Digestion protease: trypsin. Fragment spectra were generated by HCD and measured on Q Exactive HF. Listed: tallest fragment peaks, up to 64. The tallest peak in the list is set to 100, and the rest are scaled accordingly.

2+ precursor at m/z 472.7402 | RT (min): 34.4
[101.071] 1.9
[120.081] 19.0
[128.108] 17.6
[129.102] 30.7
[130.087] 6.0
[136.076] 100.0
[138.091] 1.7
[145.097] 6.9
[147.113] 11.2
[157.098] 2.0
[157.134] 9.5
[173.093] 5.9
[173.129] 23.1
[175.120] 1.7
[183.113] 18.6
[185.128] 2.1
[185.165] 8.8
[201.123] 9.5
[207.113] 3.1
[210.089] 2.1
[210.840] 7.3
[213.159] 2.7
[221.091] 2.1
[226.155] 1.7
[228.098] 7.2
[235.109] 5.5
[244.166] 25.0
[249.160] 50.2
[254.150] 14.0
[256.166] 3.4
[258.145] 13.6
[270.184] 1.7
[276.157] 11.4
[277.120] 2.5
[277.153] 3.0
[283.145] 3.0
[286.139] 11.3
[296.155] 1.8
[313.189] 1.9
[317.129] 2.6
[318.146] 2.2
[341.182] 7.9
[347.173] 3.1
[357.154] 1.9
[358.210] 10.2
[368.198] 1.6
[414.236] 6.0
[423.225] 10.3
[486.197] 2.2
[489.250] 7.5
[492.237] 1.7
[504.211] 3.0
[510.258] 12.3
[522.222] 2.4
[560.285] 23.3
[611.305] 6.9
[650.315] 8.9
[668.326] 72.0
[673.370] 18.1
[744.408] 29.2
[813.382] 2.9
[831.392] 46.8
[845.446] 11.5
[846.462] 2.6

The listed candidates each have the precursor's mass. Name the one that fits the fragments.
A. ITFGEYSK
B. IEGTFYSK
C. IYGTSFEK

Answer: C
Matching b and y ions: 2 for A, 2 for B and 8 for C.

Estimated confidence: very high
Identified fragments: imm. F 120.08 | y1-H2O 129.10 | y1-NH3 130.09 | imm. Y 136.08 | y1 147.11 | int SF-CO 207.11 | int YG 221.09 | int SF 235.11 | a2 249.16 | y2-H2O 258.15 | y2 276.16 | int FE 277.12 | b2 277.15 | y3 423.23 | y4 510.26 | y5 611.31 | y6-H2O 650.32 | y6 668.33 | y7-H2O 813.38 | y7 831.39
Probable second peptide in the scan: VTAIAMNPK (2+, m/z 472.77): b2 201.12 | y2 244.17 | y3 358.21 | y4 489.25 | y5 560.29 | y6 673.37 | y7 744.41